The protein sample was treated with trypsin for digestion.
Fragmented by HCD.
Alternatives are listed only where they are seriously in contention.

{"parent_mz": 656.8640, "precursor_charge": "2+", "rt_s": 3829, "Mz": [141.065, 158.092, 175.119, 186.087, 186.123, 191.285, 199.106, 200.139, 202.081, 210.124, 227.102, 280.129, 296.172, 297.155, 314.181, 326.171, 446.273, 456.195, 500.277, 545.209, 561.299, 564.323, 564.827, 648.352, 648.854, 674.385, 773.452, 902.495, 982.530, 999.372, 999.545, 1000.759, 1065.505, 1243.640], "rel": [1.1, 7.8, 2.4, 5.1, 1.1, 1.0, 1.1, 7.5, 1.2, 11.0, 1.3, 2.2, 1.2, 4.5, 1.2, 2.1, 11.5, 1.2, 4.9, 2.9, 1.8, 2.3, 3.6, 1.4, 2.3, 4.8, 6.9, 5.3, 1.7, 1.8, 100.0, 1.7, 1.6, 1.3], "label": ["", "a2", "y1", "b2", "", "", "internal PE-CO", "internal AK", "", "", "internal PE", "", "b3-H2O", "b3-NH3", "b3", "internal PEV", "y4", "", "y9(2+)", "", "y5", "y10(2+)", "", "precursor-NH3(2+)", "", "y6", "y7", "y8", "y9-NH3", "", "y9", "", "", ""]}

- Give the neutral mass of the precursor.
  Computed: 1311.713 Da. Method: (m/z − 1.00728) × 2.

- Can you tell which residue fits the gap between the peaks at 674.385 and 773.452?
  Gap: 99.067 | Match: valine (V) | Residue mass: 99.068

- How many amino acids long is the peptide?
  Length: 12 residues.

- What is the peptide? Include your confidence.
  NAKPEVLDSIAR (99%)

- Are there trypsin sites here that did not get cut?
  Count: 0.

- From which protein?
  Pyruvate dehydrogenase E1 component (B9G79_16325, A0A1Z3NC53, Bdellovibrio bacteriovorus), residues 8 to 19 (not unique: other genes encoding it, 2).

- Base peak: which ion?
  At m/z 999.545: y9, corresponding to the last 9 residues (PEVLDSIAR), charge 1+.

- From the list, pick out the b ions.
  b2 and b3.